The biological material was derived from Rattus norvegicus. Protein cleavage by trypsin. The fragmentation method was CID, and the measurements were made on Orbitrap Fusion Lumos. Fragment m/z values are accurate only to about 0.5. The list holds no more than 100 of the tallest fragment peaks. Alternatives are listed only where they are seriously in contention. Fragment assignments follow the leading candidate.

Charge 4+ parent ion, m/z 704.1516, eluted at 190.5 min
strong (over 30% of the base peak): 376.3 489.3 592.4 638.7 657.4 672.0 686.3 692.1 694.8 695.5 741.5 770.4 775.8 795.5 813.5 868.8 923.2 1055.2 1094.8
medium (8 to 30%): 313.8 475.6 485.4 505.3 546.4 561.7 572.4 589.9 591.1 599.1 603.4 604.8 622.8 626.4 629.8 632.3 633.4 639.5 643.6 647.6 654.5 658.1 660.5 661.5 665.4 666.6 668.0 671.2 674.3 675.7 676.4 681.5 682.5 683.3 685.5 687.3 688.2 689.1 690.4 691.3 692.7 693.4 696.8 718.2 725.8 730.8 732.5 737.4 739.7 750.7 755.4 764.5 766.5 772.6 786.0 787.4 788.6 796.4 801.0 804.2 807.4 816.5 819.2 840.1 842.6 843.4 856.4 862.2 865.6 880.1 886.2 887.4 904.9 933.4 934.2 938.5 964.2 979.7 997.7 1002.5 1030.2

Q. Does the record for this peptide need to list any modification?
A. Yes. What should be reported: a TMT 6/10/11-plex tag on the N-terminus, a TMT 6/10/11-plex tag on K10 and a TMT 6/10/11-plex tag on K18.

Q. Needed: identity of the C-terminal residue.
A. It is lysine (K).

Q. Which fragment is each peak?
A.
  376.3 y1 +K(tmt)
  489.3 y2 +I
  626.4 y3 +H
  755.4 y4 +E
  856.4 y5 +T
  842.6 y10++
  964.2 y12++ +DQ
  572.4 b3 +(tmt)-TQL
  1002.5 b7
  801.0 b10++ +QIK(tmt)
  865.6 b11++ +E
  923.2 b12++ +D
  979.7 b13++ +L
  1030.2 b14++ +T
  1094.8 b15++ +E
  775.8 b16+++ +H
  813.5 b17+++ +I
  770.4 b5-H2O
  786.0 y9++ or y16+++

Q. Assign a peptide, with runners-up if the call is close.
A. {"(tmt)-TQLSEVDQIK(tmt)EDLTEHIK(tmt)": "high, 99%"}

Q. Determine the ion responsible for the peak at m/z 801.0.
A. m/z 801.0 is identified as b10++, representing the first 10 residues (TQLSEVDQIK), charge 2+.